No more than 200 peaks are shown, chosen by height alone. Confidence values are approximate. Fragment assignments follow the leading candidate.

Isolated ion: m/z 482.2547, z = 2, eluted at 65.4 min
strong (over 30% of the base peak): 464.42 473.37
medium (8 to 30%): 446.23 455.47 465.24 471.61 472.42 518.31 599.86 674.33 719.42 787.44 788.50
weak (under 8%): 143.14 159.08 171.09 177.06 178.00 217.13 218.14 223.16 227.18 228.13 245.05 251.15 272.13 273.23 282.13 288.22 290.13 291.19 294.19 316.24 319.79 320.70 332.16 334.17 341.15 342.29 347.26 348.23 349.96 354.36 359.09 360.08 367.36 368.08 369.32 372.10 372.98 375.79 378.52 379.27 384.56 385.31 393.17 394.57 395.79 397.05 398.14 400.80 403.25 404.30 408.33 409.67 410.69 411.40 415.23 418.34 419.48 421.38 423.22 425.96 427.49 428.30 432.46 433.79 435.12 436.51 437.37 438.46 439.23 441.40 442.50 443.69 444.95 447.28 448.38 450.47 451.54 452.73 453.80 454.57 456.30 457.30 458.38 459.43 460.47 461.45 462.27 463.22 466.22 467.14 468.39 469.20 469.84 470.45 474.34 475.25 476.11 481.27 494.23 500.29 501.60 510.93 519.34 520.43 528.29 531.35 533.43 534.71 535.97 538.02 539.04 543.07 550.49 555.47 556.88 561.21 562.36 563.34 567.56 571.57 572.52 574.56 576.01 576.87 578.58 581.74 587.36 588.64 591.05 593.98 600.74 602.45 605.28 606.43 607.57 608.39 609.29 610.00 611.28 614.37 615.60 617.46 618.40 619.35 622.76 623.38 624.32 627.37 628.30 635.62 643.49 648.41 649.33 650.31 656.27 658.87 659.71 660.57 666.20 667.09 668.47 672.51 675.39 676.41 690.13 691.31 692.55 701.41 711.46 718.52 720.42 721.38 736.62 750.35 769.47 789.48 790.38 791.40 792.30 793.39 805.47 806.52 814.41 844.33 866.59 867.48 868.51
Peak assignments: y2 (177.06), y3-H2O (272.13), y3 (290.13), b4 (359.09), b4 iso1 (360.08), y4 (403.25), y4 iso1 (404.30), b5 (446.23), b5 iso1 (447.28), precursor-H2O++ (473.37), y5 (518.31), y5 iso1 (519.34), b6 (561.21), b6 iso1 (562.36), y6 (605.28), y6 iso1 (606.43), b7 (674.33), b7 iso1 (675.39), b8 (787.44), b8 iso1 (788.50)
Possible peptides:
- GTSLSDILGT (confident, 99%)
Modifications: none; Formula: C40H70N10O17; Precursor error: +2.9 ppm; Explained intensity: 42%; Cleavages seen: 5 of 9; Neutral mass: 962.495 Da; Specificity: one end was not made by the enzyme; Order taken from the database: G1-L4, G9-T10

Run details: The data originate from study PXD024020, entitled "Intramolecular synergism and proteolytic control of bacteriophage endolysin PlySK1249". Species in the dataset: Streptococcus agalactiae FSL S3-026 and Streptococcus dysgalactiae subsp. equisimilis SK1249. Protein digestion was performed with trypsin. Fragments were measured at unit resolution, so match them within 0.5 m/z.